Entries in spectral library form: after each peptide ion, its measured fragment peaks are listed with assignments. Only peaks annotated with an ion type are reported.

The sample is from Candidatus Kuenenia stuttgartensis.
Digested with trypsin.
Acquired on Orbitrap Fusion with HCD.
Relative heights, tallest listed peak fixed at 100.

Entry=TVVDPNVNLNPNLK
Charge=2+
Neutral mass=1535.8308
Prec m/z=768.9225
|M/Z|Intensity|annotation|
|:---|:---|:---|
|129.103|5|y1-H2O|
|147.114|4|y1|
|173.130|100|a2|
|201.125|84|b2|
|212.105|21|int(PN)|
|215.104|4|int(VD)|
|260.199|4|y2|
|300.194|7|b3|
|311.174|10|int(PNV)|
|325.189|4|int(LNP)|
|327.132|4|int(DPN)|
|415.222|9|b4|
|425.217|5|int(PNVN)|
|426.201|6|int(VDPN)|
|454.269|5|y4-NH3|
|471.296|52|y4|
|538.302|6|int(PNVNL)|
|553.308|7|y10-NH3^2|
|561.821|55|y10^2|
|568.313|4|y5-NH3|
|585.340|25|y5|
|619.335|4|y11^2|
|652.346|9|int(PNVNLN)|
|698.425|13|y6|
|795.442|4|y7-NH3|
|812.469|42|y7|
|911.538|20|y8|
|1025.582|15|y9|
|1105.609|9|y10-NH3|
|1122.635|93|y10|
|1220.636|3|y11-NH3|
|1237.663|33|y11|
|1336.732|23|y12|
//
Certainty: 99%

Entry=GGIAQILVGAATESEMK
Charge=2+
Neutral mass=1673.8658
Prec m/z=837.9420
|M/Z|Intensity|annotation|
|:---|:---|:---|
|200.104|13|int(AQ)|
|228.136|22|b3|
|299.173|16|b4|
|313.189|10|int(IAQ)|
|410.205|8|b5-NH3|
|427.232|14|b5|
|494.230|13|y4|
|512.322|10|a6|
|523.290|8|b6-NH3|
|540.317|14|b6|
|653.401|8|b7|
|724.322|11|y6|
|795.359|17|y7|
|866.396|16|y8|
|923.419|100|y9|
|1022.487|56|y10|
|1135.572|67|y11|
|1248.656|31|y12|
|1376.714|8|y13|
//
Certainty: 99%

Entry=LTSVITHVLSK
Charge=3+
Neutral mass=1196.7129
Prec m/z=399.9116
|M/Z|Intensity|annotation|
|:---|:---|:---|
|129.103|39|y1-H2O|
|130.087|27|y1-NH3|
|147.114|34|y1|
|187.145|85|a2|
|197.130|26|b2-H2O|
|215.140|35|b2|
|234.146|47|y2|
|292.184|16|y5^2|
|338.184|83|int(THV)|
|342.707|25|y6^2|
|347.231|42|y3|
|352.200|61|int(ITH)|
|446.300|46|y4|
|451.269|92|int(VITH)|
|583.359|45|y5|
|684.408|100|y6|
|797.492|80|y7|
|896.561|15|y8|
//
Certainty: 99%